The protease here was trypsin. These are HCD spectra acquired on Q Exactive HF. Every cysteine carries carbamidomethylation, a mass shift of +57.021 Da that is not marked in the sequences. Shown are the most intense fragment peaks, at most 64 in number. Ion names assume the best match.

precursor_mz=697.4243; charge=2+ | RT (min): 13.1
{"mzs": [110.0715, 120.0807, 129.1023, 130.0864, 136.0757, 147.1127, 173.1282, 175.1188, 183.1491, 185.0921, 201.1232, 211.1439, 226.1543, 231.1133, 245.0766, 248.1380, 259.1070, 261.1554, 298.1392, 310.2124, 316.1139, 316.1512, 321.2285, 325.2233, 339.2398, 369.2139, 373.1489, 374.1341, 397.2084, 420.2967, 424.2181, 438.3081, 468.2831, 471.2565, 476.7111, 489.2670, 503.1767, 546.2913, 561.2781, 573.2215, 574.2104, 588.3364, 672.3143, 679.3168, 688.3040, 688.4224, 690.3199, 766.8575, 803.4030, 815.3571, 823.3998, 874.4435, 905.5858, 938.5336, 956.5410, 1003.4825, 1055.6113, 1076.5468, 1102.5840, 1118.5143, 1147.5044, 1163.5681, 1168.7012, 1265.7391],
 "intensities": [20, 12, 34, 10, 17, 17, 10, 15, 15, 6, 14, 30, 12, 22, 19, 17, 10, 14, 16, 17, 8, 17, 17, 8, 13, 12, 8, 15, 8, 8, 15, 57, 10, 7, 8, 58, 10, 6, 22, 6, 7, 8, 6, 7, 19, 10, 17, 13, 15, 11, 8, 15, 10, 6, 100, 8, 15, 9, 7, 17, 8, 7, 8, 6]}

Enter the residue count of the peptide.
It has 14 residues.

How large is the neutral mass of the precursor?
Neutral mass: 1392.834 Da; formula: (m/z − 1.00728) × 2.

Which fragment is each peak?
y1 147.11 | y5 489.27 | y6 588.34 | y10 956.54 | y11 1055.61 | y12 1168.70 | y13 1265.74 | b2 226.15 | b3 339.24 | b4 438.31 | b9 905.59 | y1-H2O 129.10 | y1-NH3 130.09 | y5-H2O 471.26 | y10-H2O 938.53 | b3-H2O 321.23 | b4-H2O 420.30 | parent-H2O++ 688.42 | internal PIV 310.21 | internal PGTI 369.21 | internal PGTIV 468.28

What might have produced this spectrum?
KPIVPGTIVPSGTK (0.99)